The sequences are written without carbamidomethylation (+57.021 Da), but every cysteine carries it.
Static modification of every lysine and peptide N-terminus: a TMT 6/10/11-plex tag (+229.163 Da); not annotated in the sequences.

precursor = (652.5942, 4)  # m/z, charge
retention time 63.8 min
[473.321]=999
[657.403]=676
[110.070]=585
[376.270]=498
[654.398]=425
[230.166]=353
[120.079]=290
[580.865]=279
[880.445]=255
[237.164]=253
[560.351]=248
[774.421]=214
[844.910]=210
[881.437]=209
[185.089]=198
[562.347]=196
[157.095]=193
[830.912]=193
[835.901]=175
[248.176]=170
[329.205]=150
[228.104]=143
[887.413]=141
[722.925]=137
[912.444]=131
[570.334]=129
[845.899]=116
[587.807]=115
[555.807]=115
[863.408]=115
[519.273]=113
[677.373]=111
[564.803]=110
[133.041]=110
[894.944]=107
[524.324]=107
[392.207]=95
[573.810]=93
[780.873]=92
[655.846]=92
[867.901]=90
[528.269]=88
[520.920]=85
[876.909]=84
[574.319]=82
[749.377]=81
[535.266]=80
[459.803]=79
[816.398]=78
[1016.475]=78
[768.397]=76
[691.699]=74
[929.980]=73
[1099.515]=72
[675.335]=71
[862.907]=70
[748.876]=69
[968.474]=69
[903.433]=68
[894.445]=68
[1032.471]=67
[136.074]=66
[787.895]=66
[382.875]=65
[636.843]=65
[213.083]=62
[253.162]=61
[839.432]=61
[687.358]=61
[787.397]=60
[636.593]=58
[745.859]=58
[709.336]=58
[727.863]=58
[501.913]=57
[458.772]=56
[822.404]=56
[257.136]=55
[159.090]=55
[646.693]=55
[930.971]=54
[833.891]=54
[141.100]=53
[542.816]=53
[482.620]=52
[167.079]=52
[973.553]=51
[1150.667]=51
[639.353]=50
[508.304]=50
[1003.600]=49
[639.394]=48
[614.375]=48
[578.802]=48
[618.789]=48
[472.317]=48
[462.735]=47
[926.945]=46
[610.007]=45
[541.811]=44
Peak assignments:
immonium H	110.070
y1	376.270
y7^2	654.398
cleaved tag	230.166
immonium F	120.079
y6^2	580.865
y8^2	722.925
b3	519.273
y5^2	524.324
y10^3	574.319
y4^2	459.803
b6	816.398
b8	1016.475
b9-64	1099.515
parent-64^4+i	636.843
b5	687.358
parent-64^4	636.593
Matches:
1) GMTPAEAEM[+15.9949]HFLENAKK [90%]
2) GM[+15.9949]TPAEAEMHFLENAKK [10%]
PTMs: oxidation on M9 | Calculated monoisotopic mass: 2606.3805 Da | Precursor mass error: -12.6 ppm | Share of listed intensity explained: 27% | Observed mass: 2606.348 Da | Residues whose order the peaks leave open: G1-T3, P4-A5, N14-K16

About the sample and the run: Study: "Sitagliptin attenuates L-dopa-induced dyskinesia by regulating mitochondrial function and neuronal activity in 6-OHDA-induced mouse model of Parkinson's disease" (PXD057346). The sample under study is from Mus musculus. Experimental condition: run type: fraction series; material: striatum; mixed conditions: vehicle + L-dopa and sitagliptin + L-dopa; fraction: fraction 03. The sample was digested using trypsin. Acquisition: HCD on Orbitrap Exploris 240.